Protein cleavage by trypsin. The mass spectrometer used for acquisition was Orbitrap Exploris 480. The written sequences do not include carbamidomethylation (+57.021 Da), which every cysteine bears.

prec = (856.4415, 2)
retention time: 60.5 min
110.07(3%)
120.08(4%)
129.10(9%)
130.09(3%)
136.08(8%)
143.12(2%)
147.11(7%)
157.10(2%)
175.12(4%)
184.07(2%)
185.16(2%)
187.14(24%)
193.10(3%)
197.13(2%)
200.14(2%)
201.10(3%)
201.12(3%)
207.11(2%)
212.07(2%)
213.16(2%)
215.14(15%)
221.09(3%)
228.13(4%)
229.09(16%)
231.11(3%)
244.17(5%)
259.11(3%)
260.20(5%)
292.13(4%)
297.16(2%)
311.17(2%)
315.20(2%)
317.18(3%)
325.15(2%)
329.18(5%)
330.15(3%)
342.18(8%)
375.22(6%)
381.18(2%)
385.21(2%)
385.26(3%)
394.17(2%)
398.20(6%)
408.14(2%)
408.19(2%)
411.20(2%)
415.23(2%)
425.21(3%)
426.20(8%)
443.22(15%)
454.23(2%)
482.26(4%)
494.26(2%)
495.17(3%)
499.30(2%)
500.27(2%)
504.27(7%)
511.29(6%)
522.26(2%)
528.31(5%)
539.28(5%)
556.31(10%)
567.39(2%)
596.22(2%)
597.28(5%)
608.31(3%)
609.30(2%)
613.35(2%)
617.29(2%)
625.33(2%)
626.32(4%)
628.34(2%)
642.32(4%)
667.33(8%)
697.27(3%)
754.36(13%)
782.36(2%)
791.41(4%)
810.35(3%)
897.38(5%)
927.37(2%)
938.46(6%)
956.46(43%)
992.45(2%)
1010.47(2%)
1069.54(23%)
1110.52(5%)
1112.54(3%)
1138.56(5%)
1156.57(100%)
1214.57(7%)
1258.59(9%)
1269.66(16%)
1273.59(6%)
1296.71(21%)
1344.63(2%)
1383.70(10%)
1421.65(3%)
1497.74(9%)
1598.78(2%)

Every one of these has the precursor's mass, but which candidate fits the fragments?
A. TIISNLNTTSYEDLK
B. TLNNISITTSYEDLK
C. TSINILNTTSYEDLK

Answer B: TLNNISITTSYEDLK. Matched ions (b and y): 9 for A, 16 for B and 7 for C.

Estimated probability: 99%
Explained peaks:
m/z 129.10: y1-H2O
m/z 130.09: y1-NH3
m/z 136.08: Y immonium
m/z 147.11: y1
m/z 187.14: a2
m/z 197.13: b2-H2O
m/z 200.14: int. LN-CO
m/z 201.10: int. NN-CO
m/z 201.12: int. IS
m/z 215.14: b2
m/z 228.13: int. LN
m/z 229.09: int. NN
m/z 260.20: y2
m/z 311.17: b3-H2O
m/z 329.18: b3
m/z 342.18: int. LNN
m/z 375.22: y3
m/z 408.14: int. YED
m/z 415.23: a4
m/z 425.21: b4-H2O
m/z 426.20: b4-NH3
m/z 443.22: b4
m/z 495.17: int. SYED
m/z 504.27: y4
m/z 528.31: a5
m/z 539.28: b5-NH3
m/z 556.31: b5
m/z 625.33: b6-H2O
m/z 626.32: b6-NH3
m/z 667.33: y5
m/z 754.36: y6
m/z 956.46: y8
m/z 1069.54: y9
m/z 1138.56: y10-H2O
m/z 1156.57: y10
m/z 1269.66: y11
m/z 1383.70: y12
m/z 1497.74: y13